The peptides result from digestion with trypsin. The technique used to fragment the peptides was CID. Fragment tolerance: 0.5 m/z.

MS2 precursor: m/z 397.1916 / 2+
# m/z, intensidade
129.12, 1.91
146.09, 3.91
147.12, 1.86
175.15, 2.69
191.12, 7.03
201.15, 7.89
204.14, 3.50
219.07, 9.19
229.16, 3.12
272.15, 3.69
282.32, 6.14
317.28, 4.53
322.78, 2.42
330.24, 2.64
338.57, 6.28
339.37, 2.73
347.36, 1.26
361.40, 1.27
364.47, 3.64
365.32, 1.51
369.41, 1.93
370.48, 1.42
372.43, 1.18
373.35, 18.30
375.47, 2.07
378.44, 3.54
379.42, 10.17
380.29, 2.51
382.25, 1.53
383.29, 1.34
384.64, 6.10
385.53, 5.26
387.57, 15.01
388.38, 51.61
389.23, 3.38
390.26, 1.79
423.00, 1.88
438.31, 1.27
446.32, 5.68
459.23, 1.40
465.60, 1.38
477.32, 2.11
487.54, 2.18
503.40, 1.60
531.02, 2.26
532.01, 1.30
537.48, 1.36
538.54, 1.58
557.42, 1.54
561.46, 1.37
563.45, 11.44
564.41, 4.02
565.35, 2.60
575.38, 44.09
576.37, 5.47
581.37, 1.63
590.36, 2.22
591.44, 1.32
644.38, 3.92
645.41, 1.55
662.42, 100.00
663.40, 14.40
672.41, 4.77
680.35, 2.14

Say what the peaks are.
y2 +GK = 204.14, y3 +L = 317.28, y4 +E = 446.32, y5 +E = 575.38, y6 +S = 662.42, b2 +MS = 219.07, b4 +EE = 477.32, b5 +L = 590.36, y6-H2O = 644.38, b2-H2O = 201.15, b3-H2O = 330.24, a2 = 191.12, p-H2O(2+) = 388.38, y5 isotope = 576.37, y6-H2O isotope = 645.41, y6 isotope = 663.40

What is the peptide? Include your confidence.
MSEELGK (99%)